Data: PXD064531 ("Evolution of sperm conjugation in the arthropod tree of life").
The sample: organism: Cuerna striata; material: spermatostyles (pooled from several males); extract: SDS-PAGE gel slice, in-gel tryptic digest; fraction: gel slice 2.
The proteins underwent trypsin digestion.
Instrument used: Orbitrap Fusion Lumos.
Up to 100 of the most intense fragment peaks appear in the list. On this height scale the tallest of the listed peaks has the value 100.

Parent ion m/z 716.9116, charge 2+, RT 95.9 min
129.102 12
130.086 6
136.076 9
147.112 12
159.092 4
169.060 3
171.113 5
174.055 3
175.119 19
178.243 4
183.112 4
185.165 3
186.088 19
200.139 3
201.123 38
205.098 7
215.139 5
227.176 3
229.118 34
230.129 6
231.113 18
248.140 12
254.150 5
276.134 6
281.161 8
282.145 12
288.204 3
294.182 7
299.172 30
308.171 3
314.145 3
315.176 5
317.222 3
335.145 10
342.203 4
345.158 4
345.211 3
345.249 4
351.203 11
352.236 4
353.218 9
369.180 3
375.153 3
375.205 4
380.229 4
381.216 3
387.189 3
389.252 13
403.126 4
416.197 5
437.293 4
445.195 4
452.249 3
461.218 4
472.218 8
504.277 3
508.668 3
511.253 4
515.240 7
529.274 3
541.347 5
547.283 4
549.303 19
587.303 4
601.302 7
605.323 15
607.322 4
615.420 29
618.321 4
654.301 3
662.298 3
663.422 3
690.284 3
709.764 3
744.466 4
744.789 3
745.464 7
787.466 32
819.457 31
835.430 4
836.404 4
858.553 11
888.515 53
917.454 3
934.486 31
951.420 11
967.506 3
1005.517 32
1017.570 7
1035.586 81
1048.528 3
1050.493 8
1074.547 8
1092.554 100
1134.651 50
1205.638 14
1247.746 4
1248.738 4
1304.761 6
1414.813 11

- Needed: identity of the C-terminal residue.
  Arginine, written R.

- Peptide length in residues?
  Number of residues: 13.

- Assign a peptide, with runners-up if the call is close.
  QGLVFTGDTLLIR (very high)

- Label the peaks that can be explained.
  b2-NH3 169.060, y1 175.119, b2 186.088, b3-H2O 281.161, b3-NH3 282.145, y2 288.204, b3 299.172, int. TGDT 375.153, b4-H2O 380.229, b4-NH3 381.216, int. GDTL 387.189, y5 615.420, y7 787.466, y8 888.515, y9-H2O 1017.570, y9 1035.586, y10 1134.651, y11 1247.746, y12 1304.761

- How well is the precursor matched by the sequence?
  The error is +0.1 ppm relative to the theoretical m/z of 716.9116.

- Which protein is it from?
  Persulfide dioxygenase ETHE1, mitochondrial (g.29162, A0A1B6FJV1, Cuerna arida), residues 187 to 199.